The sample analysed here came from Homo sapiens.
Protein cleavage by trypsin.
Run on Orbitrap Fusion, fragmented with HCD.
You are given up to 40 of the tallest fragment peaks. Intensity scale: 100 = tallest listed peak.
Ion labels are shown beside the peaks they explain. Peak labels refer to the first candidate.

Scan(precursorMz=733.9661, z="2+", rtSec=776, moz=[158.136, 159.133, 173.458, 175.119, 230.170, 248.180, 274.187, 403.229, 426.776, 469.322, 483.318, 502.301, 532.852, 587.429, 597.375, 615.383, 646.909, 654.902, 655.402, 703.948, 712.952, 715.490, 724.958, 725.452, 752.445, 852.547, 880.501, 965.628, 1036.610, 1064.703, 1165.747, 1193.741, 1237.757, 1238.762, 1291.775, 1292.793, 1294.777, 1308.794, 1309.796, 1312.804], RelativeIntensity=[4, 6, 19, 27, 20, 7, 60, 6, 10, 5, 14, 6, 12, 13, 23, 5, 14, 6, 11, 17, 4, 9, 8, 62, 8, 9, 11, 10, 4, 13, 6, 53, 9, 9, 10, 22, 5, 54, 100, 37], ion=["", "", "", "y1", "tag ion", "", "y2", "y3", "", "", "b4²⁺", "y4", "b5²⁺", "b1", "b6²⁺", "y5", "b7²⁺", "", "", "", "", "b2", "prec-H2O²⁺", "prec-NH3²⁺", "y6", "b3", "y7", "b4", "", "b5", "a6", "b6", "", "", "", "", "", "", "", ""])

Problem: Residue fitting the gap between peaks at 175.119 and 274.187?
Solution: The spacing comes out at 99.068. That corresponds to valine (V), residue mass 99.068.

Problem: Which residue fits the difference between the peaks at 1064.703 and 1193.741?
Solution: With a residue mass of 129.043, glutamate (E) matches the gap of 129.038.

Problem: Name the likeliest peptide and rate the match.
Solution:
1) (tmt)-K(tmt)QHLVEVR | high